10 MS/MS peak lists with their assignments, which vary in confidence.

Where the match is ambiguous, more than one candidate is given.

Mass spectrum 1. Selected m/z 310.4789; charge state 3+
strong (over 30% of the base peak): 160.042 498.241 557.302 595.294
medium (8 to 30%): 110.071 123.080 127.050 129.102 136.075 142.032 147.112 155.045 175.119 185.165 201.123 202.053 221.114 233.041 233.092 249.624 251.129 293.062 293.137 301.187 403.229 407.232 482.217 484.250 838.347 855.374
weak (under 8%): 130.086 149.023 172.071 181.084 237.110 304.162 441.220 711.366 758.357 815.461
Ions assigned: y1 +R at 175.12, y2 +E at 304.16, y3 +H at 441.22, y3 2+ at 221.11, y4 +G at 498.24, y4 2+ at 249.62, y5 +P at 595.29, y6 +Y at 758.36, b2 +GN at 172.07, y7-NH3 at 855.37, b2-NH3 at 155.05, imm H at 110.07, imm Y at 136.08
Candidate sequences:
* GNYPGHER (very strong)

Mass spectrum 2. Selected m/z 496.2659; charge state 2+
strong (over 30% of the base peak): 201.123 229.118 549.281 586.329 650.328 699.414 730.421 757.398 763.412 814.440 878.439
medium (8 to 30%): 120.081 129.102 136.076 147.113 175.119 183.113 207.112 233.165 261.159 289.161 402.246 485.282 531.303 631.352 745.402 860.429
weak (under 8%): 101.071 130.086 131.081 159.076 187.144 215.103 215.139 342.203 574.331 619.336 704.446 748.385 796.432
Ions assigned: y1 +R at 175.12, y2 +N at 289.16, y3 +L at 402.25, y4 +M[Oxidation] at 549.28, y5 +T at 650.33, y6 +L at 763.41, y7 +D at 878.44, b2 +ID at 229.12, b3 +L at 342.20, y4-CH4SO at 485.28, y5-CH4SO at 586.33, y6-CH4SO at 699.41, y6-H2O at 745.40, y7-CH4SO at 814.44, y7-H2O at 860.43, a2 at 201.12, int. LT-CO at 187.14, int. LT at 215.14
Candidate sequences:
* IDLTM[Oxidation]LNR (very strong)

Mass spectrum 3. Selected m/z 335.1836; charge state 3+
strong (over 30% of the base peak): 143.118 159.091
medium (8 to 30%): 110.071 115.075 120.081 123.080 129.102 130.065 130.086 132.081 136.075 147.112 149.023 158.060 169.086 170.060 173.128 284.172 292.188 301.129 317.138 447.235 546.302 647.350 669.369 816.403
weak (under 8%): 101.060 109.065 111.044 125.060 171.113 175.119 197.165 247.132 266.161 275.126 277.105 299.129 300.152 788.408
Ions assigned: y1 +K at 147.11, y2 +H at 284.17, y3 +Y at 447.24, y4 +V at 546.30, y5 +T at 647.35, b2 +GI at 171.11, y1-H2O at 129.10, y1-NH3 at 130.09, y2-H2O at 266.16, y6-NH3 at 816.40, a2 at 143.12, int. YH at 301.13, imm H at 110.07, imm Y at 136.08, imm W at 159.09
Candidate sequences:
* GIWTVYHK (very strong)

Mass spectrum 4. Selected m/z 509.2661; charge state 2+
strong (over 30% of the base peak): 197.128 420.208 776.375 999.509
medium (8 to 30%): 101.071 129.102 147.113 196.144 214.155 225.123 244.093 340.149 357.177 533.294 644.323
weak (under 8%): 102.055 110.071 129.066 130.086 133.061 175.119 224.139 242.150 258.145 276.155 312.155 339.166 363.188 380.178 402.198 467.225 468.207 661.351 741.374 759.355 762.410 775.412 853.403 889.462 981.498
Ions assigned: y1 +K at 147.11, y2 +E at 276.16, y3 +S at 363.19, y4 +G at 420.21, y5 +I at 533.29, y6 +Q at 661.35, y7 +D at 776.38, y8 +L at 889.46, b2 +QL at 242.15, b3 +D at 357.18, y1-H2O at 129.10, y1-NH3 at 130.09, y2-H2O at 258.15, y4-H2O at 402.20, y6-NH3 at 644.32, y7-NH3 at 759.36, y7-NH3 2+ at 380.18, b2-H2O at 224.14, b2-NH3 at 225.12, b3-H2O at 339.17, b3-NH3 at 340.15, b4-H2O at 467.23, b4-NH3 at 468.21, b8-H2O at 853.40, a1 at 101.07, a2 at 214.16, int. DQ at 244.09, imm E at 102.06
Candidate sequences:
* QLDQIGSEK (weak)
* QIDQIGSEK (weak)
I/L variants: identical fragment masses.

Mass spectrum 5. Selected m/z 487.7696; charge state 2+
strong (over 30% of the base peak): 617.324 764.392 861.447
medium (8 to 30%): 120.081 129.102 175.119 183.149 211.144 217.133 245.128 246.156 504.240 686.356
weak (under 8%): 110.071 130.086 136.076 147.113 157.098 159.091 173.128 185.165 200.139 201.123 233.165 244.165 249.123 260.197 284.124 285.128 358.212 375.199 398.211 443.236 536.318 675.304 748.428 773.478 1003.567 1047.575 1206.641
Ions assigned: y1 +R at 175.12, y2 +A at 246.16, y3 +E at 375.20, y4 +E at 504.24, y5 +I at 617.32, y6 +F at 764.39, y7 +P at 861.45, b2 +LP at 211.14, b3 +F at 358.21, a2 at 183.15, int. PF-CO at 217.13, int. PF at 245.13, imm F at 120.08
Candidate sequences:
* LPFIEEAR (very strong)

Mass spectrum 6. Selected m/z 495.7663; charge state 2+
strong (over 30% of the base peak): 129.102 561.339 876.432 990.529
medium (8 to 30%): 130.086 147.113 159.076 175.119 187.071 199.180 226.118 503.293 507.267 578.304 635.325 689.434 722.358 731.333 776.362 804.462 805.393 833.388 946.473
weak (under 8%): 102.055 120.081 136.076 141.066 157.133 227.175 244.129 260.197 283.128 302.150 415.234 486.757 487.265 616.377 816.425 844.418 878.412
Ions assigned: y1 +K at 147.11, y2 +L at 260.20, y5 +PGF at 561.34, y6 +K at 689.43, y7 +D at 804.46, b2 +GE at 187.07, b7 at 731.33, b8 +L at 844.42, y1-H2O at 129.10, y1-NH3 at 130.09, a2 at 159.08, a8 at 816.43, p-H2O 2+ at 486.76, p at 990.53, int. PGF at 302.15, int. PGFL at 415.23, imm E at 102.06, imm F at 120.08
Candidate sequences:
* GEDKPGFLK (very strong)

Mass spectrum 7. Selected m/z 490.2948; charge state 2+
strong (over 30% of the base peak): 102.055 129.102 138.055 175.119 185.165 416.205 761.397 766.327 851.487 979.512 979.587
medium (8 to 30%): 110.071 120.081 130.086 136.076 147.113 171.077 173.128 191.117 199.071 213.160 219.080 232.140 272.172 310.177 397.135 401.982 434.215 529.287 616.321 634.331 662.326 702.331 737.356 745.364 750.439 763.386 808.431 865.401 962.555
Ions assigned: y1 +K at 147.11, y2 +Y at 310.18, y6 at 750.44, y7 +T at 851.49, y1-H2O at 129.10, y1-NH3 at 130.09, p at 979.59, imm E at 102.06, imm Y at 136.08
Candidate sequences:
* KTVEIVYK (strong)

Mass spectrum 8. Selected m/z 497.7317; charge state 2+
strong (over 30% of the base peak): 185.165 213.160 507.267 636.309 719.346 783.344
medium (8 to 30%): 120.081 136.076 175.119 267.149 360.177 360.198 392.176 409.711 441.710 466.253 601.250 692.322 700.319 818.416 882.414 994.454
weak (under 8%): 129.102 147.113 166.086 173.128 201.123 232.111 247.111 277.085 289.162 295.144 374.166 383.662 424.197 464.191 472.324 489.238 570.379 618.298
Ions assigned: y1 +R at 175.12, y3 +EC[Carbamidomethyl] at 464.19, y4 +H at 601.25, y5 +V at 700.32, y6 2+ +F at 424.20, b2 +FF at 295.14, a2 at 267.15, p at 994.45, imm F at 120.08
Candidate sequences:
* FFVHEC[Carbamidomethyl]R (strong)

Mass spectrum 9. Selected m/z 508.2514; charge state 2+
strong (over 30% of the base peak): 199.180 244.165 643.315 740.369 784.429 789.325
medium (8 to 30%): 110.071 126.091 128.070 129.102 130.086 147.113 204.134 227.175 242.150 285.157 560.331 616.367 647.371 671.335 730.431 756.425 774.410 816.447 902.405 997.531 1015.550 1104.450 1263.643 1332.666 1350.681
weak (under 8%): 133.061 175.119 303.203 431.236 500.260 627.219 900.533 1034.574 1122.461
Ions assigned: y1 +K at 147.11, y2 +P at 244.17, y7 at 789.33, y8 +L at 902.41, b2 +IL at 227.18, y1-H2O at 129.10, y1-NH3 at 130.09, a2 at 199.18
Candidate sequences:
* ILADEDDPK (very strong)

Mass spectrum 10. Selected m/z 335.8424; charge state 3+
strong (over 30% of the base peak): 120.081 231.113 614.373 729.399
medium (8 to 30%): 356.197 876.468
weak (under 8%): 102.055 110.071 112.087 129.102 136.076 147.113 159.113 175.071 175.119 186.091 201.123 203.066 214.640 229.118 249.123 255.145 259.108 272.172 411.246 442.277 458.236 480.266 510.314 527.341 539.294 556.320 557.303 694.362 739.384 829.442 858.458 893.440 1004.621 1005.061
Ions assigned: y1 +R at 175.12, y2 +P at 272.17, y3 2+ +R at 214.64, y7 at 876.47, b2 +EV at 229.12, y2-NH3 at 255.15, y3-NH3 at 411.25, y7-H2O at 858.46, a1 at 102.06, a2 at 201.12, imm R-NH3 at 112.09, imm F at 120.08
Candidate sequences:
* EVFDSRPR (strong)

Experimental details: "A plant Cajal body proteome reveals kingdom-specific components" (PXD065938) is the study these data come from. The sample was sourced from Nicotiana benthamiana. Digest: trypsin. Charge deconvolution was applied to those fragments whose charge was readable.